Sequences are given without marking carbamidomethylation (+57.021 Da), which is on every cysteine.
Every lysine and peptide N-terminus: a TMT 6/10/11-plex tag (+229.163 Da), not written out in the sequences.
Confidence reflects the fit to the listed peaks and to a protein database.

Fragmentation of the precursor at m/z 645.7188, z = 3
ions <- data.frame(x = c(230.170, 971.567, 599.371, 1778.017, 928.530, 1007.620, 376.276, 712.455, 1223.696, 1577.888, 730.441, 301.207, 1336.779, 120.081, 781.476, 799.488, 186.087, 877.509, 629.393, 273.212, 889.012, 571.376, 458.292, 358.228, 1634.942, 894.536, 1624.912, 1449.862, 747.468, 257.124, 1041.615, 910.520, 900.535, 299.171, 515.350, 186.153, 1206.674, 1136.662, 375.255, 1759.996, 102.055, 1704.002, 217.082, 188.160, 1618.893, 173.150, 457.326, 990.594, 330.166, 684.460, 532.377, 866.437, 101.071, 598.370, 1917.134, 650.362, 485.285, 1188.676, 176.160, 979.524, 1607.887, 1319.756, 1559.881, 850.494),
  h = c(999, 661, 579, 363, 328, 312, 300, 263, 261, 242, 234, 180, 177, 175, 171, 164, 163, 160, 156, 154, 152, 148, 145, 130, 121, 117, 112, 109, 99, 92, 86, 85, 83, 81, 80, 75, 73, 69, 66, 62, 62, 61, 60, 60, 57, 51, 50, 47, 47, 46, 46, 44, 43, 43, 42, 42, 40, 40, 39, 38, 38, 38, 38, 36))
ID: AGQLLSELFTNRK
Est. probability: 80%
Could also be: AGQLISELFTNRK (15%)
I/L variants: identical fragment masses.
Precursor neutral mass: 1934.135 Da
Peak labels (top candidate): tag ion (230.17), b4 (599.37), b7 (928.53), y6 (1007.62), y1 (376.28), b5 (712.46), y8 (1223.70), y4-NH3 (730.44), b1 (301.21), y9 (1336.78), imm F (120.08), b6-H2O (781.48), b6 (799.49), int(GQ) (186.09), y5-NH3 (877.51), y3-NH3 (629.39), a1 (273.21), a4 (571.38), a3 (458.29), b2 (358.23), y12 (1634.94), y5 (894.54), y10 (1449.86), y4 (747.47), b8 (1041.62), b7-H2O (910.52), a7 (900.54), int(GQL) (299.17), y2-NH3 (515.35), y8-NH3 (1206.67), y7 (1136.66), imm E (102.06), int(SE) (217.08), y6-NH3 (990.59), int(LSE) (330.17), a5 (684.46), y2 (532.38), imm Q (101.07), b9 (1188.68), y9-NH3 (1319.76), b12 (1559.88)

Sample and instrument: The sample comes from Homo sapiens. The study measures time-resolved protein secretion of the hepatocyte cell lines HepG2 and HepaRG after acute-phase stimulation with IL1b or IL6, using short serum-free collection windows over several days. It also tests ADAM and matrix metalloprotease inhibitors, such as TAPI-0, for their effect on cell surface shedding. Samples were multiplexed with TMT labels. Experimental condition: material: secretome (cell culture supernatant). The protein sample was treated with trypsin for digestion. Instrument: Q Exactive.